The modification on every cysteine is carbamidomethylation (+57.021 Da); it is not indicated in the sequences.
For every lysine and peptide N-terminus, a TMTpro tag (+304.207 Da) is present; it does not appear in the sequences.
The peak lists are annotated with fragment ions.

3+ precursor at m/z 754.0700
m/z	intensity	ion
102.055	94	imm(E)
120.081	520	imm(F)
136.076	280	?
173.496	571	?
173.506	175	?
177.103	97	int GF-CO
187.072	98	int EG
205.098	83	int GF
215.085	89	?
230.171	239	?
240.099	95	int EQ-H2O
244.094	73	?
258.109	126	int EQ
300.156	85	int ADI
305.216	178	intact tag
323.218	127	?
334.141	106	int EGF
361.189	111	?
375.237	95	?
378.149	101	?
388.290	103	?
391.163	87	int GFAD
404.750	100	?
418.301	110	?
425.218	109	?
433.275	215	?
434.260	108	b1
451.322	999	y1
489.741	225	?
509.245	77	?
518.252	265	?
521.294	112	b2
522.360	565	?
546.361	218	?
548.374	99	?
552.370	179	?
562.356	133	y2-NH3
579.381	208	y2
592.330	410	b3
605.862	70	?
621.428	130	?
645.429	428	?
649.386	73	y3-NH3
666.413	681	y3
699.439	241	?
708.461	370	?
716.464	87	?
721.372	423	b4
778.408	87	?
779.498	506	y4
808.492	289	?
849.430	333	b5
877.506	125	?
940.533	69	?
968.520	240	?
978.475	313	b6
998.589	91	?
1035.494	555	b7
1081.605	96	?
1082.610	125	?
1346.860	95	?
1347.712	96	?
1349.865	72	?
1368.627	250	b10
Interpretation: ESAEQEGFADILSQK - very strong, 99%
Elemental formula: C86[13C]14H160N20[15N]4O34 | Calculated mass: 2259.1880 Da | Error: +0.1 ppm | Matched intensity: 49% | Bonds covered: 12 of 14 | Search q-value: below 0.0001 | Source protein: Endoplasmic reticulum mannosyl-oligosaccharide 1,2-alpha-mannosidase (Man1b1, A2AJ15) | Protein positions: 101-115 | Taxon: Mus musculus | Observed mass: 2259.188 Da
Probably mixed in: QIVYCIGGENLSVAK (3+, m/z 753.76): y2 = 522.360; b2 = 546.361; y3 = 621.428; b3 = 645.429; y4 = 708.461; b4 = 808.492; b5 = 968.520; b6 = 1081.605

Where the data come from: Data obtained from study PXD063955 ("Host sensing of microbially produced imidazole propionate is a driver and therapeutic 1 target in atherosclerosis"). Sample: Mus musculus. Protein digestion was performed with trypsin. Which instrument and fragmentation? Orbitrap Fusion and HCD.